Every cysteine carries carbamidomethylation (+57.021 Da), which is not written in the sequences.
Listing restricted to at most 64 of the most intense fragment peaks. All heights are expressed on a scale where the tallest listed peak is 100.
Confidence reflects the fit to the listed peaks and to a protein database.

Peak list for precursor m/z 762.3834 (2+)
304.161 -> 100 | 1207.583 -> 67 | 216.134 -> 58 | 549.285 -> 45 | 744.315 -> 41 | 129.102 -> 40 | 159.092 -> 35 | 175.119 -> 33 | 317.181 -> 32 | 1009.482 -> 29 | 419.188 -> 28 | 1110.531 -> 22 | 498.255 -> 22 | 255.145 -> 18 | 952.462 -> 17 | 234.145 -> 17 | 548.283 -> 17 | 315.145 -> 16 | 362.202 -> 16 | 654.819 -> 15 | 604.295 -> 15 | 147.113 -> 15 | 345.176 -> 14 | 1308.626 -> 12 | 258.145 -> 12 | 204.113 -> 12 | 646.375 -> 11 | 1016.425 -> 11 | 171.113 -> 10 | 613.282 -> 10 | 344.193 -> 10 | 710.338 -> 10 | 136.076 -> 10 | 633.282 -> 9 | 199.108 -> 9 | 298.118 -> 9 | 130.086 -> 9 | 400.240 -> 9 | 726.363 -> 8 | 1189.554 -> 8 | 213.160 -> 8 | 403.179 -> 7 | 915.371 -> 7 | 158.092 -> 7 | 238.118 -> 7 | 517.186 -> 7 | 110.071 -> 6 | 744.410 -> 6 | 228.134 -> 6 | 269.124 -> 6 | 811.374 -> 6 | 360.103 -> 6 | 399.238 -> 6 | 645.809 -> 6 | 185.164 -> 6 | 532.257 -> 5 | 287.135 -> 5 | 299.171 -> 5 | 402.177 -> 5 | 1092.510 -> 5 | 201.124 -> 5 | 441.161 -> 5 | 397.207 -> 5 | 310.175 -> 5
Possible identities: {"SKTPTGPELDTSYK": "99%"}
Modified residues: none; Formula: C66H106N16O25; Precursor error: +0.5 ppm; From protein: Nesprin-1 (SYNE1, Q8NF91); Taxon: Homo sapiens; Measured neutral mass: 1522.752 Da; Order not fixed by the main ion series: S1-K2, P7-E8
Fragment annotation: 129.10 (y1-H2O), 130.09 (y1-NH3), 136.08 (Y immonium), 147.11 (y1), 199.11 (b2-NH3), 216.13 (b2), 299.17 (b3-H2O), 310.18 (y2), 317.18 (b3), 397.21 (y3), 498.26 (y4), 604.30 (y11(2+)), 613.28 (y5), 645.81 (y12-H2O(2+)), 654.82 (y12(2+)), 726.36 (y6), 952.46 (y8), 1009.48 (y9), 1092.51 (y10-H2O), 1110.53 (y10), 1207.58 (y11), 1308.63 (y12)

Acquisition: The sample derives from Homo sapiens. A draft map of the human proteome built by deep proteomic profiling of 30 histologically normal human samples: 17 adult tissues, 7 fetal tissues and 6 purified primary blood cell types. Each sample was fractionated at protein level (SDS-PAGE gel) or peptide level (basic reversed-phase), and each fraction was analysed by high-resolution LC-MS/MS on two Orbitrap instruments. Sample details: clinical group: histologically normal; time: adult; material: retina; extract: basic reversed-phase peptide fractionation; method: basic reversed-phase fractionation, LTQ Orbitrap Elite; fraction: 19. The proteins underwent trypsin digestion. The data were collected using HCD fragmentation.